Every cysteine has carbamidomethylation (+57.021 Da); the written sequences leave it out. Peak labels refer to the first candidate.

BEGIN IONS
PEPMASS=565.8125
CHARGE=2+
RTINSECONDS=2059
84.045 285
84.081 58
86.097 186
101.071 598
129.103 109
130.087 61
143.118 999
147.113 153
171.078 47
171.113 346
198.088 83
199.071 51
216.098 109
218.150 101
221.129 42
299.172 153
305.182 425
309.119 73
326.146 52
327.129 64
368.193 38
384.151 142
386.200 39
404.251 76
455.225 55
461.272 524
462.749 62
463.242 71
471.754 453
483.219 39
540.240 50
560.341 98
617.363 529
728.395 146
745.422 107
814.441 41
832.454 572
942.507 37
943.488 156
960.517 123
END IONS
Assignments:
- 147.11: y1
- 218.15: y2
- 305.18: y3
- 404.25: y4
- 461.27: y5
- 560.34: y6
- 617.36: y7
- 745.42: y8
- 832.45: y9
- 960.52: y10
- 171.11: b2
- 299.17: b3
- 386.20: b4
- 129.10: y1-H2O
- 130.09: y1-NH3
- 728.40: y8-NH3
- 814.44: y9-H2O
- 942.51: y10-H2O
- 943.49: y10-NH3
- 471.75: y10-H2O²⁺
- 368.19: b4-H2O
- 143.12: a2
- 198.09: int(QS-H2O)
- 216.10: int(QS)
- 84.05: Q-NH3 immonium
- 84.08: K-NH3 immonium
- 86.10: L/I immonium
- 101.07: Q immonium
Potential peptides:
1. GIQSQGVGVSAK, 0.99
Share of listed intensity explained: 90% | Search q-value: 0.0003 | Taxon: Segatella baroniae | Precursor neutral mass: 1129.610 Da

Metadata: Source organism: Segatella baroniae B14. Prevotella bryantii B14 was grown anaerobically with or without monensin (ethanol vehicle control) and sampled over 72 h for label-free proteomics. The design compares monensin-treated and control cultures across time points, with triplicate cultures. Sample details: strain: B14; material: cells; medium: M2-B. Protein cleavage by trypsin. Spectra were acquired by HCD fragmentation; the instrument was Q Exactive HF.